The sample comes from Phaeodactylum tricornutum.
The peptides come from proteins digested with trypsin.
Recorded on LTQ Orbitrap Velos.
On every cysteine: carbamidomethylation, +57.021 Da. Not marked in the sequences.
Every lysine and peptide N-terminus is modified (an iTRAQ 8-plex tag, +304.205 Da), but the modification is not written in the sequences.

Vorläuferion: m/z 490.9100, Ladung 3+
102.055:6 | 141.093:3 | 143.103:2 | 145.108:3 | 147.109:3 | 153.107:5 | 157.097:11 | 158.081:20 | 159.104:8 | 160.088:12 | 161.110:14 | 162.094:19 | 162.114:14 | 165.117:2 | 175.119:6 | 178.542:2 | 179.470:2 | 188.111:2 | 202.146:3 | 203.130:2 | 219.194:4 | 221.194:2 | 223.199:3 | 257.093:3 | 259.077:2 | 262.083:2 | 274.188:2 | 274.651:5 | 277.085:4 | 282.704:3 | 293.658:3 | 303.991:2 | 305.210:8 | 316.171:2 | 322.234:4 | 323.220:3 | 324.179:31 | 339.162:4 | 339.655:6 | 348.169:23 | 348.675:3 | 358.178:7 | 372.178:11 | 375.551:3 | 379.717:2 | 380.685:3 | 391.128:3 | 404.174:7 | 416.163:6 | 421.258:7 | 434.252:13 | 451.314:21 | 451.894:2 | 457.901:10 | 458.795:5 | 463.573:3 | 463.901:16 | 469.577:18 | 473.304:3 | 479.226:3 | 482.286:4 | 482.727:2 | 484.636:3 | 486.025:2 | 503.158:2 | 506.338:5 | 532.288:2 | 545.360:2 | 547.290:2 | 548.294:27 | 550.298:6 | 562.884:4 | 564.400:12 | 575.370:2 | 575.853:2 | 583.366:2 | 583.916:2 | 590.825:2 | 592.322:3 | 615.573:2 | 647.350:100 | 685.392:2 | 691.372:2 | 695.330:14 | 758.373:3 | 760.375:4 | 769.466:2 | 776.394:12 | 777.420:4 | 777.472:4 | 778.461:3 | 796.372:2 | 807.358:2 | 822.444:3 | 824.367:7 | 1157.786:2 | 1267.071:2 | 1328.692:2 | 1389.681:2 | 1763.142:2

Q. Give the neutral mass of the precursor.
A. In daltons, 1469.708, from (m/z − 1.00728) × 3.

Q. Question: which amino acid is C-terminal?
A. R (arginine).

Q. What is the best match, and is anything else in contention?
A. ENM[+15.9949]EPEFVR
Confidence: 99%

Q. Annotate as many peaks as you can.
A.
- 647.350: y5
- 324.179: y5^2
- 548.294: b2
- 469.577: precursor-64^3
- 695.330: b3
- 434.252: b1
- 776.394: y6
- 305.210: tag ion
- 421.258: y3
- 824.367: b4
- 102.055: E immonium
- 175.119: y1
- 550.298: y4
- 760.375: b4-64
- 391.128: int(NM[+15.9949]E)
- 758.373: y6-18
- 807.358: b4-17
- 532.288: y4-18
- 274.188: y2

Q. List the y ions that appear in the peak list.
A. y1, y2, y3, y4, y5 and y6.

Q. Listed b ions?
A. b1, b2, b3 and b4.